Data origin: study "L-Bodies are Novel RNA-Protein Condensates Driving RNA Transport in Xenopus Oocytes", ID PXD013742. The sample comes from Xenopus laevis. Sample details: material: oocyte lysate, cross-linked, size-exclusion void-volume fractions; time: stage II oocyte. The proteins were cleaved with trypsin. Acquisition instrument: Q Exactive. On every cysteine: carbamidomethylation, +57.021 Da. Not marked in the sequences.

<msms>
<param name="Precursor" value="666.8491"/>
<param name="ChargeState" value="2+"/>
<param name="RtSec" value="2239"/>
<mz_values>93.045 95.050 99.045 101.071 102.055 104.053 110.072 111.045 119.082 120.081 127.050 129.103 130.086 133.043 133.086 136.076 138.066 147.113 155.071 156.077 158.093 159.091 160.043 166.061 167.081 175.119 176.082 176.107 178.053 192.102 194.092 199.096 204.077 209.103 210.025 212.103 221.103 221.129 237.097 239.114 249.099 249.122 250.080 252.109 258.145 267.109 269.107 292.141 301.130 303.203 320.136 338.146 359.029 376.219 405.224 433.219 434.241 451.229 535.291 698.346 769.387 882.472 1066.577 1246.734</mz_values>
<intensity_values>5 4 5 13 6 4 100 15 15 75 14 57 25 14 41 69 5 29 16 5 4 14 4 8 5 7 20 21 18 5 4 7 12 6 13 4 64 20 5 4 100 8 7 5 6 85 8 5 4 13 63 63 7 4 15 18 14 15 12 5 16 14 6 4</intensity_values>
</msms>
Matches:
1. EHALLAYTMGVK [99%]
PTMs: none | Chemical formula: C60H97N15O17S | Matched intensity: 58% | Bonds covered: 9 of 11 | Measured neutral mass: 1331.684 Da | Order not shown by the fragments: E1-H2, G10-V11
Identified fragments:
mz,ion
147.113,y1 +K
303.203,y3 +GV
434.241,y4 +M
535.291,y5 +T
698.346,y6 +Y
769.387,y7 +A
882.472,y8 +L
1066.577,y10 +AL
267.109,b2 +EH
338.146,b3 +A
451.229,b4 +L
129.103,y1-H2O
130.086,y1-NH3
249.099,b2-H2O
320.136,b3-H2O
433.219,b4-H2O
102.055,a1
239.114,a2
209.103,internal HA
104.053,imm. M
110.072,imm. H
136.076,imm. Y